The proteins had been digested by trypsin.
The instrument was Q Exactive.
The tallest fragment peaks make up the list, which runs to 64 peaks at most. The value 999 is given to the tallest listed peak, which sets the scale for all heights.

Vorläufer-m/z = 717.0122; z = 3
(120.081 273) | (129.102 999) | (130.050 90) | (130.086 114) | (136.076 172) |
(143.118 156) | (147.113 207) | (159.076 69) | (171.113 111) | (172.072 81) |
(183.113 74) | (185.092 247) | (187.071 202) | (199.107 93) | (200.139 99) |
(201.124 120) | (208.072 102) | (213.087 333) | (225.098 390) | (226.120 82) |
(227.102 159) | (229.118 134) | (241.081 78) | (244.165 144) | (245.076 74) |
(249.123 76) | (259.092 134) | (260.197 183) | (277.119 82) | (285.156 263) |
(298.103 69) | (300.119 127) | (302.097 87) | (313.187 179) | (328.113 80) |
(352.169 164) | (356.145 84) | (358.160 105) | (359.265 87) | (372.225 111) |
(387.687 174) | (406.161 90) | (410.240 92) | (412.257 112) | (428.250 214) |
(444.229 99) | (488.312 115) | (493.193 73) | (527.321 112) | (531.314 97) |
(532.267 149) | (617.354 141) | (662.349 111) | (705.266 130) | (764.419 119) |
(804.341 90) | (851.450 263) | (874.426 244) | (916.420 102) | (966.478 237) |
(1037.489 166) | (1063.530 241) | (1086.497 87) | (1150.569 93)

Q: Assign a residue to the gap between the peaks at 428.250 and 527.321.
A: The difference is 99.071, which corresponds to valine (V), residue mass 99.068.

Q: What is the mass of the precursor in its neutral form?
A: Result 2148.015 Da; calc: (m/z − 1.00728) × 3.

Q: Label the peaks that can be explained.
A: imm. F 120.081 | y1-18 129.102 | y1-17 130.086 | a2 143.118 | y1 147.113 | b2 171.113 | y2 260.197 | int. PDS 300.119 | int. GED 302.097 | int. DPD 328.113 | int. EVE 358.160 | y3 359.265 | int. FEE 406.161 | b4-18 410.240 | b4 428.250 | y4 488.312 | int. SFEE 493.193 | b5 527.321 | y9^2 532.267 | y5 617.354 | y6 764.419 | y7 851.450 | y8 966.478 | y9 1063.530 | b10 1086.497

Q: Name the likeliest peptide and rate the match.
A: VAKEVEEGEDPDSFEEVLK
Confidence in the match: 99%

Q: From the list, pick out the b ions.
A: b2, b4, b5 and b10.

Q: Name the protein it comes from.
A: Fatty acid synthase subunit beta (AA0117_g9907, A0A177DWF7, Alternaria alternata), residues 81 to 99.